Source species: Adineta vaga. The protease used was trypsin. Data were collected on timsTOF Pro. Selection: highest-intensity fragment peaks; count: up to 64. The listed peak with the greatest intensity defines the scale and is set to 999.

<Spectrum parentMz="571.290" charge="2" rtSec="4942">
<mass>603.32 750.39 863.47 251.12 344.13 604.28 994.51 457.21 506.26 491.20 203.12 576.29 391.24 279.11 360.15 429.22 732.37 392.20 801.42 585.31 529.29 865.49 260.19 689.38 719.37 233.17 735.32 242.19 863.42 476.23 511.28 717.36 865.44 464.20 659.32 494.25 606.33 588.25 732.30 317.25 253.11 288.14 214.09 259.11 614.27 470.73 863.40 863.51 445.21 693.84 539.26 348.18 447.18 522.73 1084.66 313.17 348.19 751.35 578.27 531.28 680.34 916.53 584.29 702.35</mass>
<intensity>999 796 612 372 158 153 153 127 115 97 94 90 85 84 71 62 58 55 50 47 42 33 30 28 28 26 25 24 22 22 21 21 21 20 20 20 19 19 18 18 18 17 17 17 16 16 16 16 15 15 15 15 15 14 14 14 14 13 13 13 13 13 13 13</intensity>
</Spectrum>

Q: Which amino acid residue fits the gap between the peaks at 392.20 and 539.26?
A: Between the peaks lies a gap of 147.06, matching phenylalanine (F), for which the residue mass is 147.07.

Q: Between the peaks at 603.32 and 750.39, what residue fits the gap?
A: Observed difference: 147.07. Matching residue: phenylalanine (F). Residue mass: 147.07.

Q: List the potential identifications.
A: FMIFPDMLK [0.99]

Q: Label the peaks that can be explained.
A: 260.19 is y2, 391.24 is y3, 506.26 is y4, 603.32 is y5, 750.39 is y6, 863.47 is y7, 994.51 is y8, 279.11 is b2, 392.20 is b3, 539.26 is b4, 751.35 is b6, 585.31 is y5-H2O, 732.37 is y6-H2O, 251.12 is a2, 511.28 is a4, 344.13 is int(PDM), 360.15 is int(FPD), 457.21 is int(PDML)

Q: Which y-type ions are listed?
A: y2, y3, y4, y5, y6, y7 and y8.